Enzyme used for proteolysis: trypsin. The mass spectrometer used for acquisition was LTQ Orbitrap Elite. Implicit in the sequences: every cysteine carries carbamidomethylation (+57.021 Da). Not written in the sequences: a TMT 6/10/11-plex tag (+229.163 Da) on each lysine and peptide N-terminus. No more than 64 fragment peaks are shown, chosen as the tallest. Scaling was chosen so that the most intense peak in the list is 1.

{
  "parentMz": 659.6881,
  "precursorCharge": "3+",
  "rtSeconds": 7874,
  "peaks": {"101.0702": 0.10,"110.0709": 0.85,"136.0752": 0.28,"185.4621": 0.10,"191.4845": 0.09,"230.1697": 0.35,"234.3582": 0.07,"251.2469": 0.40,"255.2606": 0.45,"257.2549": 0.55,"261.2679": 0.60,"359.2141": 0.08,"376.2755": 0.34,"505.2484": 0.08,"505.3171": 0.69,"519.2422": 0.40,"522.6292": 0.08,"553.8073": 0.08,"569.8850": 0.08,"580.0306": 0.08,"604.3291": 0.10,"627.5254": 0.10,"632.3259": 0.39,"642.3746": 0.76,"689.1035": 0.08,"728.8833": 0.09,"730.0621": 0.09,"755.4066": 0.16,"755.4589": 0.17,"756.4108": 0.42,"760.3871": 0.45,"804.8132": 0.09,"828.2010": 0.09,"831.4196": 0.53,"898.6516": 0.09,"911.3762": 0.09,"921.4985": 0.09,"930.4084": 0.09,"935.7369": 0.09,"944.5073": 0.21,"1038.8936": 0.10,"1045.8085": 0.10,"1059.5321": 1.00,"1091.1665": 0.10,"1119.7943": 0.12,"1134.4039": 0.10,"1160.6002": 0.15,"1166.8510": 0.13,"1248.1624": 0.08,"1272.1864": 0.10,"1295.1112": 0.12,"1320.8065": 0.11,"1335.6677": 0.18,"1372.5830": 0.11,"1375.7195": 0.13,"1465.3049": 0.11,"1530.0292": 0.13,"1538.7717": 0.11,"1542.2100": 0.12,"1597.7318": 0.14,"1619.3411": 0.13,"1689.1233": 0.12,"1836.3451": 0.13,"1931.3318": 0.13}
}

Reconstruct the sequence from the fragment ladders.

At charge 3+, a precursor m/z of 659.6881 gives a neutral mass of 1976.042 Da.

Start at 19.018 (water plus a proton) and follow the y series from the C-terminus:
y1 376.2755: +357.2577 = K(+229.16)
y2 505.3171: +129.0416 = E
y3 642.3746: +137.0575 = H
y4 755.4589: +113.0843 = L/I
Remaining mass between the last y ion and MH+: 1221.59 = residues left unassigned

b ions: N-terminus first, starting mass one proton (1.007):
b1 359.2141: +358.2068 = E with the terminal +229.16
b2 519.2422: +160.0281 = C(+57.02)
b3 632.3259: +113.0837 = L/I
b4 760.3871: +128.0612 = Q
b5 831.4196: +71.0325 = A
b6 944.5073: +113.0877 = L/I
b7 1059.5321: +115.0248 = D
b9 1335.6677: +276.1356 = a gap that fits L/I + Y (order open)
From the last b ion to the whole peptide (MH+, less water): 623.37 = residues left unassigned

Joining the ladders at b 1059.5321 and y 755.4589: 163.07 = Y

The match is the peptide ECLQALDYLHEK. Its calculated mass is 1976.044 Da. Telling L from I takes more than these masses.

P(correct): 99%
Fragment assignments:
101.0702	Q immonium
110.0709	H immonium
136.0752	Y immonium
230.1697	intact tag
359.2141	b1
376.2755	y1
505.3171	y2
519.2422	b2
604.3291	a3
632.3259	b3
642.3746	y3
755.4589	y4
760.3871	b4
831.4196	b5
944.5073	b6
1059.5321	b7
1335.6677	b9